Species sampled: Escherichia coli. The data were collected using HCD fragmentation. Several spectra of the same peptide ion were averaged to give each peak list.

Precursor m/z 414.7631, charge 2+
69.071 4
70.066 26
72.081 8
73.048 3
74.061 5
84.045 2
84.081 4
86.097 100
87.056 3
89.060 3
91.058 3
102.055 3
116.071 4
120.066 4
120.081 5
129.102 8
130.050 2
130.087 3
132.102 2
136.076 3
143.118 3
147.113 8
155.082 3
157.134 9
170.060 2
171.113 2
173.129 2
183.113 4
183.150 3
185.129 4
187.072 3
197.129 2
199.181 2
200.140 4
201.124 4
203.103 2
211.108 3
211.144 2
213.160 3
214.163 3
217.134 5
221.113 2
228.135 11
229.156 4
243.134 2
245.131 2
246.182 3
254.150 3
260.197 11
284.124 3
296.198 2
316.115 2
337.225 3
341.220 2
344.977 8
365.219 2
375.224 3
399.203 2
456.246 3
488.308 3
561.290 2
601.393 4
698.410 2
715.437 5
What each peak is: y(1) +K at 147.113 | y(2) +I at 260.197 | y(3) +D at 375.224 | y(4) +L at 488.308 | y(5) +L at 601.393 | y(6) +N at 715.437 | b(2) +IN at 228.135 | b(3) +L at 341.220 | y(1)-H2O at 129.102 | y(1)-NH3 at 130.087 | y(6)-NH3 at 698.410 | b(2)-NH3 at 211.108 | a(2) at 200.140 | int(NLLD) at 456.246 | K-NH3 immonium at 84.081 | L/I immonium at 86.097 | N immonium at 87.056
Proposed sequence: INLLDIK, 99%
Molecular formula: C38H69N9O11; Calculated mass: 827.5117 Da